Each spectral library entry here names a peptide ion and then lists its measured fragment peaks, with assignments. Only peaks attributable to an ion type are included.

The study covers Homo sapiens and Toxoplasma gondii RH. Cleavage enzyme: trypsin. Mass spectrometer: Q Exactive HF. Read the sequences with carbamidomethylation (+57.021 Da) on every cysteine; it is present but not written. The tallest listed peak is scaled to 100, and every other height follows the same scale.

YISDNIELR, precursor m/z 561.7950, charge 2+
136.076;6 (Y immonium)
175.119;2 (y1)
249.160;9 (a2)
277.156;2 (b2)
644.370;19 (y5)
759.396;6 (y6)
846.434;100 (y7)
959.520;7 (y8)
Reliability: 99%